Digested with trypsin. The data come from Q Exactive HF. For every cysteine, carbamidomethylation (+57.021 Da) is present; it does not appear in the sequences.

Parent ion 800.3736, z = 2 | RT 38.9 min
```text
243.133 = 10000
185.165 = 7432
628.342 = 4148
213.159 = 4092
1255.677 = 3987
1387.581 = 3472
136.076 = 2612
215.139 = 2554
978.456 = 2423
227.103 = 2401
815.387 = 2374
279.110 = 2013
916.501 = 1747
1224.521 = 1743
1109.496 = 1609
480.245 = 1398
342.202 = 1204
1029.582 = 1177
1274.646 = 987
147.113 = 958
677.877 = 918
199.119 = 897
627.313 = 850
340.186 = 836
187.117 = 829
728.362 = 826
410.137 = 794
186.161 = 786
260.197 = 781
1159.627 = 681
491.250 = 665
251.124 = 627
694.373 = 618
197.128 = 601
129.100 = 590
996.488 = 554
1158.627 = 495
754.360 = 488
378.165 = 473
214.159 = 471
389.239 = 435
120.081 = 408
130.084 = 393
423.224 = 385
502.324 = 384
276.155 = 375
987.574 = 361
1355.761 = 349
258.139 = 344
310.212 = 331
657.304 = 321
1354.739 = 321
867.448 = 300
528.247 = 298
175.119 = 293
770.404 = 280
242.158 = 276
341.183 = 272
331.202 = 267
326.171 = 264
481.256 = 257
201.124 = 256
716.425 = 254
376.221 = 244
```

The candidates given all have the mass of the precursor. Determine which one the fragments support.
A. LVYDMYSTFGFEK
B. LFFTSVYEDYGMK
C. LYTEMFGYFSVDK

Option A. Totals of matched b and y ions: 14 for A, 1 for B and 2 for C.

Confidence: 99%
Fragment assignments: [(120.081, "immonium F"), (129.100, "y1-H2O"), (130.084, "y1-NH3"), (136.076, "immonium Y"), (147.113, "y1"), (185.165, "a2"), (213.159, "b2"), (276.155, "y2"), (376.221, "b3"), (378.165, "int(VYD)"), (410.137, "int(YDM)"), (423.224, "y3"), (480.245, "y4"), (491.250, "b4"), (627.313, "y5"), (728.362, "y6"), (815.387, "y7"), (978.456, "y8"), (1109.496, "y9"), (1224.521, "y10"), (1387.581, "y11")]
Apparently also in the isolation window: IEVPEIGEEVIEIK/2 at m/z 798.94, with b2 243.133, y2 260.197, b3 342.202, y3 389.239, y4 502.324, b8 867.448, y8 916.501, b9 996.488, y9 1029.582, y10 1158.627, y11 1255.677, y12 1354.739